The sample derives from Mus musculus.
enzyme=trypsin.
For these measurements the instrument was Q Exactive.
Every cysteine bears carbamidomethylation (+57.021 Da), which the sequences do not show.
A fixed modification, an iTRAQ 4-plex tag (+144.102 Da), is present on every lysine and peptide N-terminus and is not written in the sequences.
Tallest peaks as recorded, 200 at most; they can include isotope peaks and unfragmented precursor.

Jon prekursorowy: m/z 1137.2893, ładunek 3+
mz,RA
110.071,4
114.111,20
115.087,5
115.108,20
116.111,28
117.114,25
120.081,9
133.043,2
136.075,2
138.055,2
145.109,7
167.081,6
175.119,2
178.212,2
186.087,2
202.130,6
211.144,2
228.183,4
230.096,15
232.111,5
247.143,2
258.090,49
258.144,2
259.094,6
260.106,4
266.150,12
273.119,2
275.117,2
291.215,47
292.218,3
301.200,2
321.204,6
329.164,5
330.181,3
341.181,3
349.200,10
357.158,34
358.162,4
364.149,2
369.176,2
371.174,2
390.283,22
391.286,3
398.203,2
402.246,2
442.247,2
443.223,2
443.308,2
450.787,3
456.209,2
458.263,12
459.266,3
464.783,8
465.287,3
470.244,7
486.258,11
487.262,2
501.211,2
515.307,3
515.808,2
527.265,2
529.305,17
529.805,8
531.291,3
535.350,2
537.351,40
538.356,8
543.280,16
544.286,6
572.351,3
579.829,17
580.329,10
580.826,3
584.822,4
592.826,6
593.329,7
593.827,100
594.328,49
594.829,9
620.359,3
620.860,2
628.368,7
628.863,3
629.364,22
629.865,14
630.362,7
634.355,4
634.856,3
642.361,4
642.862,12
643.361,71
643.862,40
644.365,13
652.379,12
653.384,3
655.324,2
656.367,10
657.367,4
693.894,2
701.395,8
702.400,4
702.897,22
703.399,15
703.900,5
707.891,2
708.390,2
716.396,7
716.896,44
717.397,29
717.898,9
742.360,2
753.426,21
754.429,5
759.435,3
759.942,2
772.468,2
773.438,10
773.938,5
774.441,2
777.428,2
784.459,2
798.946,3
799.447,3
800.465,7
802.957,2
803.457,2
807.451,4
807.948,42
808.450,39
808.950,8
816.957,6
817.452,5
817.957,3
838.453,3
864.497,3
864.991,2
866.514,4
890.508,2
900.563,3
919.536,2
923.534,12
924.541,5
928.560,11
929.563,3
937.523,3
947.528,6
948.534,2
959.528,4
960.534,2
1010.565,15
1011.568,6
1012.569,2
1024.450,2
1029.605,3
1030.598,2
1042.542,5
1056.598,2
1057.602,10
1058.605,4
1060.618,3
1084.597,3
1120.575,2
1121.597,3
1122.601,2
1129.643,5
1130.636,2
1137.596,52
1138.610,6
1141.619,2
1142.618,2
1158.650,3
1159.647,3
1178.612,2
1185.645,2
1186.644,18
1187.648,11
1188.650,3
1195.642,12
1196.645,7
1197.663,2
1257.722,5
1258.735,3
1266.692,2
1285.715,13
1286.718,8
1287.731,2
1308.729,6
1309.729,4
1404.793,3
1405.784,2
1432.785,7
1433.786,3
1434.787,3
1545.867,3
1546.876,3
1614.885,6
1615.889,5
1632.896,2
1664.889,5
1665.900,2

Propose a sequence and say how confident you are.
GFHGIKEEVFLSIPCVLGQSGITDFVK
Posterior probability: 99%

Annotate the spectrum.
110.071	immonium H
114.111	reporter
115.108	reporter
116.111	reporter
117.114	reporter
120.081	immonium F
133.043	immonium C(cam)
145.109	whole tag
186.087	int(GQ)
202.130	b_1
211.144	int(IP)
230.096	int(PC-CO)
232.111	int(CV-CO)
247.143	int(VF)
258.090	int(PC)
258.144	int(SGI)
259.094	int(EE)
260.106	int(CV)
273.119	int(GQS)
291.215	y_1
292.218	y_1 isotope
321.204	a_2
349.200	b_2
357.158	int(PCV)
358.162	int(EEV)
364.149	int(TDF)
371.174	int(IPC)
390.283	y_2
391.286	y_2 isotope
402.246	int(KE)
443.308	int(GIK)
458.263	a_3
459.266	a_3 isotope
464.783	b_6²⁺
465.287	b_6²⁺ isotope
470.244	int(IPCV)
486.258	b_3
487.262	b_3 isotope
527.265	int(PCVLG)
529.305	b_7²⁺
529.805	b_7²⁺ isotope
531.291	int(KEE)
537.351	y_3
538.356	y_3 isotope
543.280	b_4
544.286	b_4 isotope
572.351	int(GIKE)
584.822	b_8-H2O²⁺
593.827	b_8²⁺
594.328	b_8²⁺ isotope
594.829	b_8²⁺ 2nd isotope
628.368	a_5
630.362	int(KEEV)
634.355	b_9-H2O²⁺
634.856	b_9-H2O²⁺ isotope
643.361	b_9²⁺
643.862	b_9²⁺ isotope
644.365	b_9²⁺ 2nd isotope
652.379	y_4
653.384	y_4 isotope
655.324	int(PCVLGQ)
656.367	b_5
657.367	b_5 isotope
707.891	b_10-H2O²⁺
708.390	b_10-H2O²⁺ isotope
716.896	b_10²⁺
717.397	b_10²⁺ isotope
717.898	b_10²⁺ 2nd isotope
753.426	y_5
754.429	y_5 isotope
773.438	b_11²⁺
773.938	b_11²⁺ isotope
774.441	b_11²⁺ 2nd isotope
807.948	b_12-H2O²⁺
808.450	b_12-H2O²⁺ isotope
808.950	b_12-H2O²⁺ 2nd isotope
816.957	b_12²⁺
817.452	b_12²⁺ isotope
817.957	b_12²⁺ 2nd isotope
864.497	b_13-H2O²⁺
864.991	b_13-H2O²⁺ isotope
866.514	y_6
900.563	a_6
923.534	y_7
924.541	y_7 isotope
928.560	b_6
929.563	b_6 isotope
1010.565	y_8
1011.568	y_8 isotope
1012.569	y_8 2nd isotope
1029.605	a_7
1057.602	b_7
1058.605	b_7 isotope
1121.597	y_9-NH3
1122.601	y_9-NH3 isotope
1158.650	a_8
1159.647	a_8 isotope
1178.612	y_10-NH3
1186.644	b_8
1187.648	b_8 isotope
1188.650	b_8 2nd isotope
1195.642	y_10
1196.645	y_10 isotope
1257.722	a_9
1258.735	a_9 isotope
1285.715	b_9
1286.718	b_9 isotope
1287.731	b_9 2nd isotope
1308.729	y_11
1309.729	y_11 isotope
1404.793	a_10
1432.785	b_10
1433.786	b_10 isotope
1434.787	b_10 2nd isotope
1545.867	b_11
1546.876	b_11 isotope
1614.885	b_12-H2O
1615.889	b_12-H2O isotope
1632.896	b_12
1664.889	y_14
1665.900	y_14 isotope

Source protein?
L-lactate dehydrogenase C chain (Ldhc, P00342), residues 279 to 305.

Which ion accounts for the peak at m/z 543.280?
m/z 543.280 is due to b_4, that is, the first 4 residues (GFHG), charge 1+.

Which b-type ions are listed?
b1, b2, b3, b4, b5, b6, b7, b8, b9, b10, b11 and b12.